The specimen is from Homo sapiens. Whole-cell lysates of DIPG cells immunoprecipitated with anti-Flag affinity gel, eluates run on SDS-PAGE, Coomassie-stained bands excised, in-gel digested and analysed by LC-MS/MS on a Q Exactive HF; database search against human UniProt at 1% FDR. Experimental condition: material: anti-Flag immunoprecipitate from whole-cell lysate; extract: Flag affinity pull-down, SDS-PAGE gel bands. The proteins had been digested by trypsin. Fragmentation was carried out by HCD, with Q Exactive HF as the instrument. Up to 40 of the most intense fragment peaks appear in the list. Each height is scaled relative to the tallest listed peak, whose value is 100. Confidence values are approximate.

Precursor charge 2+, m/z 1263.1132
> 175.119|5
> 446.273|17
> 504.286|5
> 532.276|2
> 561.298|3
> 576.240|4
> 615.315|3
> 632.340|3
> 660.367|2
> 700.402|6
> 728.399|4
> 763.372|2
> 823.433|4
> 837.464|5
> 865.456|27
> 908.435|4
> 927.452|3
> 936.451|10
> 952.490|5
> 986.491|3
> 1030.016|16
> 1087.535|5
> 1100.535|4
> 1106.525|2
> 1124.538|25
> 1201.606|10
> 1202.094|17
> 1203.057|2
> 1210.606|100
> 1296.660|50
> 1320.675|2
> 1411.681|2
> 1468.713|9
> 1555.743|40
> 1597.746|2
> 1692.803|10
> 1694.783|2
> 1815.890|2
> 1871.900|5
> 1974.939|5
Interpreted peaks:
m/z 1296.660: y11+
m/z 1555.743: y14+
m/z 446.273: y4+
m/z 1692.803: y15+
m/z 1468.713: y13+
m/z 175.119: y1+
m/z 1100.535: y9+
m/z 823.433: y7+
m/z 561.298: y5+
m/z 986.491: y8+
m/z 1411.681: y12+
m/z 660.367: y6+
Candidate: (cam)-FVDGLMIHSGDPVNYYVDTAVR (55%)